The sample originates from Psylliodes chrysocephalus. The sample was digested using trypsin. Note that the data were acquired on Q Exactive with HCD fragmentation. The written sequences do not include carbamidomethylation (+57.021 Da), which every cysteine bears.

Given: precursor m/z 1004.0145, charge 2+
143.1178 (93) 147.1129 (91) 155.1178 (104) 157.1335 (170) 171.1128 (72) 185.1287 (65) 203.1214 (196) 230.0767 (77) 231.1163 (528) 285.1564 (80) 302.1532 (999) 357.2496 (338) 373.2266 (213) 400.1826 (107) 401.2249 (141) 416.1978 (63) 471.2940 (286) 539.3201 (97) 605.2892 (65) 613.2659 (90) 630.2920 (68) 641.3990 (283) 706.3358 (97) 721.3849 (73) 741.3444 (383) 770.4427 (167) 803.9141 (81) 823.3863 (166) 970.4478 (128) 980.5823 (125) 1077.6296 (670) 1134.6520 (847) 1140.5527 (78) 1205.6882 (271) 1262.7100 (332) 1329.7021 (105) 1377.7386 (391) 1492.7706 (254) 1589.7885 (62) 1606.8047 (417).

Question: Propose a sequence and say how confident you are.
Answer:
1. VMAVNDN[+0.9840]GAGPPLEGINPIK (confident, 99%)

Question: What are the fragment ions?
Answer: y1 at 147.1129; y3 at 357.2496; y4 at 471.2940; y6 at 641.3990; y7 at 770.4427; y9 at 980.5823; y10 at 1077.6296; y10 2+ at 539.3201; y11 at 1134.6520; y12 at 1205.6882; y13 at 1262.7100; y14 at 1377.7386; y15 at 1492.7706; y16 at 1606.8047; y16 2+ at 803.9141; b2 at 231.1163; b3 at 302.1532; b4 at 401.2249; b6 at 630.2920; y16-NH3 at 1589.7885; b6-NH3 at 613.2659; a2 at 203.1214; a4 at 373.2266; internal AV-CO at 143.1178; internal AV at 171.1128; internal ND at 230.0767; internal AVN at 285.1564; internal AVND at 400.1826; internal MAVN at 416.1978

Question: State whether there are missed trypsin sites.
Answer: No missed cleavages.

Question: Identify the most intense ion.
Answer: At m/z 302.1532 the ion is b3, which denotes the first 3 residues (VMA), charge 1+.